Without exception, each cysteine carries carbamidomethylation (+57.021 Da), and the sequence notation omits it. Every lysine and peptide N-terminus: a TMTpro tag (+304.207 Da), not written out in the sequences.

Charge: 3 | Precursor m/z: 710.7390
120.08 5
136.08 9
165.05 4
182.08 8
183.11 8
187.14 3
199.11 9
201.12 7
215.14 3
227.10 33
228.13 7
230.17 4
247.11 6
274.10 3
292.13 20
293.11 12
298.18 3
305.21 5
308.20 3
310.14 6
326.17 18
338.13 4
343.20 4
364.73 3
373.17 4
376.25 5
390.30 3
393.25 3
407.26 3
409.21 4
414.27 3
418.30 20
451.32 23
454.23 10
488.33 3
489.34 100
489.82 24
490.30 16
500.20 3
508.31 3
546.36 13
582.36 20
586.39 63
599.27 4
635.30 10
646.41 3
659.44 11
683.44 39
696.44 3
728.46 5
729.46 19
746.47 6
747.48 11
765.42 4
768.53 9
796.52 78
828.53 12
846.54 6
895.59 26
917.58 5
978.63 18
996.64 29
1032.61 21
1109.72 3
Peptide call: LAPPLVTLLSGEPEVQY 99%
Modifications: only the fixed ones; Molecular formula: C93[13C]7H161N19[15N]2O29; Matched intensity: 69%; Bond coverage: 12 of 16; Species: Mus musculus; Precursor neutral mass: 2129.195 Da; Specificity: one end was not made by the enzyme; Order not shown by the fragments: L9-E12, P13-E14
Assignments:
182.08  y1
310.14  y2
409.21  y3
635.30  y5
418.30  b1
489.34  b2
586.39  b3
683.44  b4
796.52  b5
895.59  b6
996.64  b7
1109.72  b8
292.13  y2-H2O
293.11  y2-NH3
978.63  b7-H2O
390.30  a1
768.53  a5
183.11  int VT-H2O
187.14  int TL-CO
199.11  int EP-CO
201.12  int VT
215.14  int TL
227.10  int EP
228.13  int VQ
274.10  int SGE
308.20  int PPL
326.17  int PEV
407.26  int PPLV
454.23  int PEVQ
508.31  int PPLVT
136.08  immonium Y
305.21  cleaved tag

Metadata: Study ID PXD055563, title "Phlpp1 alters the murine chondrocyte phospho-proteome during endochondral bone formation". The material is from Mus musculus. Sample conditions: material: chondrocytes; extract: total protein (unenriched); fraction: 04. Protease for the digest: trypsin. Spectra from Orbitrap Fusion Lumos.